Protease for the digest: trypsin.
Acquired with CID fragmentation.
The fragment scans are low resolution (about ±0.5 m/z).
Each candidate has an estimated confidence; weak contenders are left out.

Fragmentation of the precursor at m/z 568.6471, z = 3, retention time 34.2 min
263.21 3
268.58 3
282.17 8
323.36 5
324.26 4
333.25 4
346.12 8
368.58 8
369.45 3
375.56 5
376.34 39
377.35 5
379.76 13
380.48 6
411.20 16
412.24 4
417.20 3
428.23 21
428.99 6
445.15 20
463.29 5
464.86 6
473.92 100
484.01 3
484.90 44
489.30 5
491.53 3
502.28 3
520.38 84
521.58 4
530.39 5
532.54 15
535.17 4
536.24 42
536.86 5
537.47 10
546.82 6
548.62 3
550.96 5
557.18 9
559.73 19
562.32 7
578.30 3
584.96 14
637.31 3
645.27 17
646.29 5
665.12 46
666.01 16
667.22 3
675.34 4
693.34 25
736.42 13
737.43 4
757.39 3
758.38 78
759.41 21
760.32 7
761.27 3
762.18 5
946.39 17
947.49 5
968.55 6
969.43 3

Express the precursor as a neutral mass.
1702.919 Da = 3 × (m/z − 1.00728).

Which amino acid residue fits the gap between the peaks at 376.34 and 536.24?
The step is 159.90; cysteine (C) with carbamidomethylation has residue mass 160.03 and matches it.

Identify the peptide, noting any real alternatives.
[+229.1629]-SPC[+57.0215]ALPLAEC[+57.0215]K[+229.1629]
How sure: high, 99%

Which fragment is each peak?
368.58 y4++ | 376.34 y1+ | 377.35 y1+ isotope | 379.76 b5++ | 428.23 b6++ | 473.92 y6++ | 484.90 b7++ | 520.38 b8++ | 530.39 y7++ | 536.24 y2+ | 584.96 b9++ | 645.27 b4+ | 646.29 b4+ isotope | 665.12 y3+ or b10++ | 736.42 y4+ | 737.43 y4+ isotope | 758.38 b5+ | 759.41 b5+ isotope | 946.39 y6+ | 947.49 y6+ isotope | 968.55 b7+ | 969.43 b7+ isotope

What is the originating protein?
Phosphatidylinositol-3,5-bisphosphate 3-phosphatase MTMR3 (MTMR3, Q13615), residues 913 to 923.

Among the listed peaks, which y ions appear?
y1, y2, y4, y6 and y7.

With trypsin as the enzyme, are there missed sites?
Missed sites: 0.